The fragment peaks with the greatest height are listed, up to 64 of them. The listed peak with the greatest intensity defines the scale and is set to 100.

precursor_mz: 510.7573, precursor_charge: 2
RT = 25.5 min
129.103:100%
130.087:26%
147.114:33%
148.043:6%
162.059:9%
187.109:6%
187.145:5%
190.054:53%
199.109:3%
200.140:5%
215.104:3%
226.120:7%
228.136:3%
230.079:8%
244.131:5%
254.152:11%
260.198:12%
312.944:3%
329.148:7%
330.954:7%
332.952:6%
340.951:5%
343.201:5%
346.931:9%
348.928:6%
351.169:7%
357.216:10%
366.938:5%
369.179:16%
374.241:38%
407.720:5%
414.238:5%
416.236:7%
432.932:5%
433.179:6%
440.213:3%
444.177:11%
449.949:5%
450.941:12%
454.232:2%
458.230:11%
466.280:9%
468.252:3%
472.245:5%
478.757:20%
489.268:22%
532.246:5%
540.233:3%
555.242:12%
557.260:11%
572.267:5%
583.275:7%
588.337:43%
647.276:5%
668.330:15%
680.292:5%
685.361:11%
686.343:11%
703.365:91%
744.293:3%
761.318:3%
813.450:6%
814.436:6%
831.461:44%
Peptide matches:
1. [Acetyl]-M[Oxidation]KDVDNLK, 99%
Modified residues: acetylation on the N-terminus and oxidation on M1
Molecular formula: C42H73N11O16S
Precursor mass error: +4.2 ppm
Share of listed intensity explained: 80%
Protein match: UBX domain-containing protein 2A (UBXN2A, P68543)
Location: 1-8
Protein's organism: Homo sapiens
Order taken from the database: none
Marked peaks: {"129.103": "y(1)-H2O", "130.087": "y(1)-NH3", "147.114": "y(1)", "162.059": "a(1)", "187.109": "int DV-CO", "190.054": "b(1)", "200.140": "int NL-CO", "215.104": "int DV", "228.136": "int NL", "230.079": "int DN", "244.131": "int KD", "254.152": "b(2)-CH4SO", "260.198": "y(2)", "329.148": "int VDN", "343.201": "int KDV", "357.216": "y(3)-NH3", "369.179": "b(3)-CH4SO", "374.241": "y(3)", "407.720": "y(7)-NH3²⁺", "416.236": "y(7)²⁺", "433.179": "b(3)", "444.177": "int DVDN", "458.230": "int KDVD", "472.245": "y(4)-NH3", "478.757": "parent-CH4SO²⁺", "489.268": "y(4)", "532.246": "b(4)", "583.275": "b(5)-CH4SO", "588.337": "y(5)", "647.276": "b(5)", "685.361": "y(6)-H2O", "686.343": "y(6)-NH3", "703.365": "y(6)", "744.293": "b(6)-NH3", "761.318": "b(6)", "813.450": "y(7)-H2O", "814.436": "y(7)-NH3", "831.461": "y(7)"}

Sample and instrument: Sample from Homo sapiens. The digest was prepared with trypsin. Tandem mass spectra were obtained by HCD.